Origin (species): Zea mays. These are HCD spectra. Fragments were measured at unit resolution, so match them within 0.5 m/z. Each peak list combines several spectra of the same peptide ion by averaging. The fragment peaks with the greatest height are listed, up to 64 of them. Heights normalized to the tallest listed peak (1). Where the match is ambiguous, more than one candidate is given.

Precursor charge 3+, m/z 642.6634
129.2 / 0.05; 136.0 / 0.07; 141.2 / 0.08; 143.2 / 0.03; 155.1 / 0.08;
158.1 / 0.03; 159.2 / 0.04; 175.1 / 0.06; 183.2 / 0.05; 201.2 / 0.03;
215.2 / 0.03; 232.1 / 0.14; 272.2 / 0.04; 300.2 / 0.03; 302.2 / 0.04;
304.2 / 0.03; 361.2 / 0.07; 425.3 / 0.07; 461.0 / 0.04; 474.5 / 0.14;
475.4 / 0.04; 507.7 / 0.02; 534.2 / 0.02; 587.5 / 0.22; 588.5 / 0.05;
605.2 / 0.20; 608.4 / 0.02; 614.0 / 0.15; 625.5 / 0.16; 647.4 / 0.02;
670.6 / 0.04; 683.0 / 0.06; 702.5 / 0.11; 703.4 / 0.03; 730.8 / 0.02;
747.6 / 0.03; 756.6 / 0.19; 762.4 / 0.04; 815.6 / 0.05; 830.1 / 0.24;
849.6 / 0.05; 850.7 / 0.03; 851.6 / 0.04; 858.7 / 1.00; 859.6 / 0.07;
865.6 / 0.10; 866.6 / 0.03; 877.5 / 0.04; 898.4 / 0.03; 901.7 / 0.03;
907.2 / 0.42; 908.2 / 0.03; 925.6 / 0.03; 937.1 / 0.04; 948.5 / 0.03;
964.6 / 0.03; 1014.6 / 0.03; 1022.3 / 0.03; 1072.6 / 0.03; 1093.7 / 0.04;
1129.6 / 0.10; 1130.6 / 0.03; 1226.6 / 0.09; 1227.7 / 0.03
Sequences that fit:
  LPGFFDREVYDILEGR | 99%
Modifications: none; Monoisotopic mass: 1924.9683 Da; Matched intensity: 68%; Bonds covered: 15 of 15
Annotated peaks:
| m/z | ion |
|---|---|
| 175.1 | y1+ |
| 232.1 | y2+ |
| 361.2 | y3+ |
| 474.5 | y4+ |
| 587.5 | y5+ |
| 702.5 | y6+ |
| 865.6 | y7+ |
| 964.6 | y8+ |
| 1093.7 | y9+ |
| 625.5 | y10++ |
| 683.0 | y11++ |
| 756.6 | y12++ |
| 830.1 | y13++ |
| 858.7 | y14++ |
| 907.2 | y15++ |
| 605.2 | y15+++ |
| 670.6 | b11++ |
| 215.2 | y2-NH3+ |
| 815.6 | b7-H2O+ |
| 183.2 | a2+ |
| 136.0 | Y immonium |
| 475.4 | y4+ 13C |
| 588.5 | y5+ 13C |
| 703.4 | y6+ 13C |
| 866.6 | y7+ 13C |